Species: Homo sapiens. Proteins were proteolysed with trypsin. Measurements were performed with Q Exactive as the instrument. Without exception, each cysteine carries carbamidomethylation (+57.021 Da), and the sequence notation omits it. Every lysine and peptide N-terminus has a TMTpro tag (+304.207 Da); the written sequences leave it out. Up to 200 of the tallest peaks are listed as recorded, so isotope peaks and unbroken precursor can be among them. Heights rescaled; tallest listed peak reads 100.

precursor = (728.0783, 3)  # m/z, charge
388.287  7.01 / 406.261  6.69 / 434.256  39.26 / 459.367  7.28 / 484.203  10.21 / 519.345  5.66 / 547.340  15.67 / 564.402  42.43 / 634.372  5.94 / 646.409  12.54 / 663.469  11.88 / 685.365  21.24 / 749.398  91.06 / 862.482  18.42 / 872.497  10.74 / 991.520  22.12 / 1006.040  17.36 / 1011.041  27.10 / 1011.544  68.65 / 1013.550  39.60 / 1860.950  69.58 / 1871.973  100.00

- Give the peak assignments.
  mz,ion
564.402,y2 +LK
663.469,y3 +V
434.256,b1 +E
547.340,b2 +L
634.372,b3 +S
749.398,b4 +D
862.482,b5 +L
991.520,b6 +E
406.261,a1
519.345,a2

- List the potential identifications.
  ELSDLEEENRVLK (confidence 0.99)

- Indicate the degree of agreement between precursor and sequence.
  Error in ppm: -0.3 (calculated m/z 728.0785).

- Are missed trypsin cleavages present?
  missed=1; after R10.

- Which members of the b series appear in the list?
  b1, b2, b3, b4, b5 and b6.